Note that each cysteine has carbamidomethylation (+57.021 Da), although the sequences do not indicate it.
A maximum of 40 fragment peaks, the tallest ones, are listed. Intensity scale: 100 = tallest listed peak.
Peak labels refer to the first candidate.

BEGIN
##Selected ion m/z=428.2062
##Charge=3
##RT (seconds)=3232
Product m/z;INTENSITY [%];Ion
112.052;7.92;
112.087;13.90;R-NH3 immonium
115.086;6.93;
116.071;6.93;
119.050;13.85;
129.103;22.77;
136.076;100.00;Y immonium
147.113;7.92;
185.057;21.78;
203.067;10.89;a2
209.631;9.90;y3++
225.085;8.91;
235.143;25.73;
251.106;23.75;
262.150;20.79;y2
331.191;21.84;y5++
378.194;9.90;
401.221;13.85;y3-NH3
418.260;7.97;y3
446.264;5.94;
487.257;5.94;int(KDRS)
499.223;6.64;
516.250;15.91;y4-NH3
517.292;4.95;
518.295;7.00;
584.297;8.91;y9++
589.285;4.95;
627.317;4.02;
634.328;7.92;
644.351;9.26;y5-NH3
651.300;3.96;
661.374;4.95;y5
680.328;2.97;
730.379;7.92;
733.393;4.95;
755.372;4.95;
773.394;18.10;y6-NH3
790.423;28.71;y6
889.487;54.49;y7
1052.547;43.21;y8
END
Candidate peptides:
1) DDYVEKDRSR (0.99)
Modifications: none; Elemental formula: C52H83N17O21; Monoisotopic mass: 1281.5949 Da; Intensity explained: 64%; Neutral mass: 1281.597 Da; Order not shown by the fragments: K6-D7, S9-R10

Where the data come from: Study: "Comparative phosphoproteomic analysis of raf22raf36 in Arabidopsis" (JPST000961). The material is from Arabidopsis thaliana. Protease: trypsin. The peptides were measured on TripleTOF 5600.